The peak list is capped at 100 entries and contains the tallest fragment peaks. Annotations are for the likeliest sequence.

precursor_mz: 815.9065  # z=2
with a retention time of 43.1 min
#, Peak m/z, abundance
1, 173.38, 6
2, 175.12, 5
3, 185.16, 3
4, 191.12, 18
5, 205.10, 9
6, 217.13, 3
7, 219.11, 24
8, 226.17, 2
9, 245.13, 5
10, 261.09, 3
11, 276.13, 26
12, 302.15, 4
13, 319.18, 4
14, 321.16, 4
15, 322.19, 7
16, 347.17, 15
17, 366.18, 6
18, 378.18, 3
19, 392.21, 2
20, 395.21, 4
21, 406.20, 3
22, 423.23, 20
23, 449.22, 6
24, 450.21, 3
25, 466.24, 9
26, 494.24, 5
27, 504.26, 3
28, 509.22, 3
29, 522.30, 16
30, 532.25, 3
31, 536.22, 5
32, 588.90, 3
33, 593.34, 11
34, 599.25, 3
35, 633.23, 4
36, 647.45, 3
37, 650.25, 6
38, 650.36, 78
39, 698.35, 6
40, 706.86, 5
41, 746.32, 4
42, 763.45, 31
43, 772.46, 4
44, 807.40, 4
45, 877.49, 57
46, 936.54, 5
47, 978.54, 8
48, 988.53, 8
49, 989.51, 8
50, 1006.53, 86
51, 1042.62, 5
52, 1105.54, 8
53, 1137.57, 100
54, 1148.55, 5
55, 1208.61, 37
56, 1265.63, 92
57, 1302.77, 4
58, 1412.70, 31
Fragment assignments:
y(1)	175.12
y(2)	322.19
y(3)	423.23
y(4)	522.30
y(5)	593.34
y(6)	650.36
y(7)	763.45
y(8)	877.49
y(9)	1006.53
y(10)	1137.57
y(11)	1208.61
y(12)	1265.63
y(13)	1412.70
y(13)++	706.86
b(2)	219.11
b(3)	366.18
b(5)	494.24
y(9)-H2O	988.53
y(9)-NH3	989.51
y(13)-NH3++	698.35
a(2)	191.12
a(5)	466.24
prec-NH3++	807.40
internal FG	205.10
internal AFG	276.13
internal AFGA	347.17
Interpretation: FAFGAMENLGAVTFR
Match confidence: confident, 99%
PTMs: none
Bond coverage: 13 of 14
Protein match: Aminopeptidase (pepN, A0A0D8FXE1)
Species: Ferrimicrobium acidiphilum
Neutral mass: 1629.798 Da
Specificity: one end was not made by the enzyme
Stretches of unproven order: F1-A2

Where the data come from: This sample is of Ferrimicrobium acidiphilum DSM 19497 origin. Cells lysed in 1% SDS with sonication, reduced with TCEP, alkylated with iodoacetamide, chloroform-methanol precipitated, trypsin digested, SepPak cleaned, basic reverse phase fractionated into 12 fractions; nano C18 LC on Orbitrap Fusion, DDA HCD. Experimental condition: strain: DSM 19497; material: cells. Cleavage enzyme: trypsin. Mass spectrometer Orbitrap Fusion, fragmentation HCD.